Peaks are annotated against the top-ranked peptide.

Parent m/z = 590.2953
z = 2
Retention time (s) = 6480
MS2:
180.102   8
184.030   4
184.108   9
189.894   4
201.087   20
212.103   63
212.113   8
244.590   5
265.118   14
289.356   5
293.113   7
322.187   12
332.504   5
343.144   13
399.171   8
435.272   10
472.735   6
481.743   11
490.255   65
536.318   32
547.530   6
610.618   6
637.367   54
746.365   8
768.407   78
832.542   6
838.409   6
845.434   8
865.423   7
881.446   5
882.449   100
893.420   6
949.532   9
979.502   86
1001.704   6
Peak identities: {"internal PN-CO": 184.108, "b2": 201.087, "internal PN": 212.103, "y2": 322.187, "internal PNM": 343.144, "y3": 435.272, "y8-NH3^2": 481.743, "y8^2": 490.255, "y4": 536.318, "y5": 637.367, "y6": 768.407, "y7-NH3": 865.423, "y7": 882.449, "y8": 979.502}
Peptide: AEPNMTTIFR
Conf.: very strong, 99%
Chemical formula: C51H82N14O16S
Explained intensity: 80%
Bond coverage: 7 of 9
Source protein: Purine nucleoside phosphorylase (deoD, Q8KBH2)
Order taken from the database: A1-E2, F9-R10

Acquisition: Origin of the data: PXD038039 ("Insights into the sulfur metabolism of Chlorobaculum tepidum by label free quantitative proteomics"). The specimen is from Chlorobaculum tepidum TLS. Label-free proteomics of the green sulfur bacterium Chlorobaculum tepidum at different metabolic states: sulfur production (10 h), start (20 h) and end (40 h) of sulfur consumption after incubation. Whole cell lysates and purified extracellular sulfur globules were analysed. Sample conditions: material: whole cell lysate; time: 40 hours post incubation. Digestion protease: trypsin. Acquired with HCD fragmentation.